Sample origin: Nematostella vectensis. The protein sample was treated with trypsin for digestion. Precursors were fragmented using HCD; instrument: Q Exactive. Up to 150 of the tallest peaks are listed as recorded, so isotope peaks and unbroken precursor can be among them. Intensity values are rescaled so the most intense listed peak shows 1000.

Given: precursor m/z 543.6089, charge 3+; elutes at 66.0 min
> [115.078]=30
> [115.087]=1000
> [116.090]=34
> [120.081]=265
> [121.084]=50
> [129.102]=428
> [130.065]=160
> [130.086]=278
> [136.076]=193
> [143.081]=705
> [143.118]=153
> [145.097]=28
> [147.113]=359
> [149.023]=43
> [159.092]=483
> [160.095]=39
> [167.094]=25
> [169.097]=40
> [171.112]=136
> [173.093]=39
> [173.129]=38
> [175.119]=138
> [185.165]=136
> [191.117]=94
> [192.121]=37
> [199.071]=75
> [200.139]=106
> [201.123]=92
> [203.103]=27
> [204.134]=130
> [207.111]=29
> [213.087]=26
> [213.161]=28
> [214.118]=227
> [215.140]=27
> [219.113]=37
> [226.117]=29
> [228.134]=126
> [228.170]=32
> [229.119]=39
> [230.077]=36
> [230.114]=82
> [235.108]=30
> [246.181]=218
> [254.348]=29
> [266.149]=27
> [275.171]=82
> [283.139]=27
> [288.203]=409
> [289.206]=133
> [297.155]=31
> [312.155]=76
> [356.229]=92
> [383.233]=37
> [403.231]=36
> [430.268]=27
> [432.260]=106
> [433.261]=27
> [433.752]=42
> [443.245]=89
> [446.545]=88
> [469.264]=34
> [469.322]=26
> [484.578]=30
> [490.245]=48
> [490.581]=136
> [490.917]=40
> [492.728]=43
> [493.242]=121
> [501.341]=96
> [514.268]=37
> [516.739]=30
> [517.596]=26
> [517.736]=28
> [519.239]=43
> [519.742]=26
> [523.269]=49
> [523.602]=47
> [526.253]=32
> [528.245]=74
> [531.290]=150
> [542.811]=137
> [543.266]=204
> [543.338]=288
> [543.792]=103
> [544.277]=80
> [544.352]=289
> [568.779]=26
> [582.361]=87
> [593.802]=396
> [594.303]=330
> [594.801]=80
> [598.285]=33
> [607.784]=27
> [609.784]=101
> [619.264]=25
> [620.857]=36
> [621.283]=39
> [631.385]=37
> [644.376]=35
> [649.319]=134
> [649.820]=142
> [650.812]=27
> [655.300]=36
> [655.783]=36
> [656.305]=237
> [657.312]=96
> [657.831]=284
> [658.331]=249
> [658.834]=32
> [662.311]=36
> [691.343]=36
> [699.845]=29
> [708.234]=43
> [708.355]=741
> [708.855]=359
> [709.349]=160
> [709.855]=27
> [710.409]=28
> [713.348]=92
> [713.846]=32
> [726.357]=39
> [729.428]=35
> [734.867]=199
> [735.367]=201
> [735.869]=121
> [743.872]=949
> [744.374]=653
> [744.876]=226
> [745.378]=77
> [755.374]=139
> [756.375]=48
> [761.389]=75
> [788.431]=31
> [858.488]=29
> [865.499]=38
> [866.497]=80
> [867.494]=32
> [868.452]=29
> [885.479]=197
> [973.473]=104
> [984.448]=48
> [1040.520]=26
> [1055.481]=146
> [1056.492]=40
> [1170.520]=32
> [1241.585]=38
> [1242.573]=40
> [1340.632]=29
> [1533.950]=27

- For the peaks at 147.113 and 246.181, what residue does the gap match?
  A gap of 99.068 fits valine (V), residue mass 99.068.

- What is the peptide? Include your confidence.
  [+43.0058]-VATQGRPDSNQWVK (confidence 85%) / another sequence or form (confidence 15%)

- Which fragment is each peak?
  [(115.087, "a1"), (116.090, "a1 iso1"), (129.102, "y1-H2O"), (130.086, "y1-NH3"), (143.081, "b1"), (145.097, "internal AT-CO"), (147.113, "y1"), (159.092, "imm W"), (160.095, "imm W iso1"), (173.093, "internal AT"), (213.087, "internal PD"), (214.118, "b2"), (228.170, "y2-H2O"), (230.114, "internal TQ"), (246.181, "y2"), (297.155, "b3-H2O"), (432.260, "y3"), (433.261, "y3 iso1"), (526.253, "b10-H2O(2+)"), (593.802, "y10(2+)"), (594.303, "y10(2+) iso1"), (594.801, "y10(2+) iso2"), (649.319, "y11-NH3(2+)"), (649.820, "y11-NH3(2+) iso1"), (657.831, "y11(2+)"), (658.331, "y11(2+) iso1"), (658.834, "y11(2+) iso2"), (699.845, "y12-NH3(2+)"), (708.355, "y12(2+)"), (708.855, "y12(2+) iso1"), (734.867, "y13-H2O(2+)"), (735.367, "y13-NH3(2+)"), (735.869, "y13-NH3(2+) iso1"), (743.872, "y13(2+)"), (744.374, "y13(2+) iso1"), (744.876, "y13(2+) iso2"), (745.378, "y13(2+) iso3"), (761.389, "y6"), (973.473, "y8")]

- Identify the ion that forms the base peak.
  The ion at m/z 115.087 is a1, corresponding to the first residue (V), charge 1+, minus CO.

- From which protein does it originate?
  Uncharacterized protein (NEMVEDRAFT_v1g247592, A7SV43), residues 245 to 258 (not unique: other genes encoding it, 2).